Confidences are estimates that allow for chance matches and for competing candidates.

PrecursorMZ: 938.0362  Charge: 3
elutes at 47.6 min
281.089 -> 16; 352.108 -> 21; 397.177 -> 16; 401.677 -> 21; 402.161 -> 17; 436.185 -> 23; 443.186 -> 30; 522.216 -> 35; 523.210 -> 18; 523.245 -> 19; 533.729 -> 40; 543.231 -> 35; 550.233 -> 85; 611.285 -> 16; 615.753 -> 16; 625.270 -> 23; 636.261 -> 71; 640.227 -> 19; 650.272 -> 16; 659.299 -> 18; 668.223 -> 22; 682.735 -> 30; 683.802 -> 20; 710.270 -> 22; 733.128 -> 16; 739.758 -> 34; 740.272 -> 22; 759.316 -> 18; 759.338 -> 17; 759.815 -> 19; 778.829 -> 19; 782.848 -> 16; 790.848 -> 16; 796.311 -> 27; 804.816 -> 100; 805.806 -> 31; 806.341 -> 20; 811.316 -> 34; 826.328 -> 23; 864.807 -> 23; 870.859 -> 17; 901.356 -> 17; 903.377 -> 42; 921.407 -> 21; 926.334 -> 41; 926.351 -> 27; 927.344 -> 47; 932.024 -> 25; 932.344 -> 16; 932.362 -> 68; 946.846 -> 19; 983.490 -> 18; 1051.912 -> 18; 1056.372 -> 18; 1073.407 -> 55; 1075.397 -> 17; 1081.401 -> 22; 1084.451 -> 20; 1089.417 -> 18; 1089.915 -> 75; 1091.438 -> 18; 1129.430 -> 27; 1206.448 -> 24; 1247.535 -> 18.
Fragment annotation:
* 436.185 = y3 +C[Carbamidomethyl]EK
* 550.233 = y4 +N
* 710.270 = y5 +C[Carbamidomethyl]
* 811.316 = y6 +T
* 926.334 = y7 +D
* 1073.407 = y8 +F
* 682.735 = y10++ +C[Carbamidomethyl]M
* 739.758 = y11++ +N
* 864.807 = y13++ +YS
* 352.108 = b3 +C[Pyro-carbamidomethyl]HA
* 522.216 = b5 +AV
* 636.261 = b6 +N
* 1084.451 = b10
* 1247.535 = b11 +Y
* 804.816 = b14++ +SNC[Carbamidomethyl]
* 1051.912 = b18++
* 1056.372 = y8-NH3
* 401.677 = b8-H2O++
* 402.161 = b8-NH3++
* 903.377 = b9-H2O
* 533.729 = b10-H2O++
* 615.753 = b11-NH3++
* 796.311 = b14-NH3++
* 932.024 = parent-H2O+++
* 932.344 = parent-NH3+++
* 927.344 = y7 13C
* 932.362 = parent-H2O+++ 13C
Match: C[Pyro-carbamidomethyl]HAAVNPSTYYSNC[Carbamidomethyl]MFDTC[Carbamidomethyl]NC[Carbamidomethyl]EK, 70%

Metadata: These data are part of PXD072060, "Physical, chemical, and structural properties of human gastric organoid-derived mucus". Species in the dataset: Homo sapiens and Sus scrofa domesticus. The proteins had been digested by trypsin. Analysis was carried out on Bruker Daltonics timsTOF series.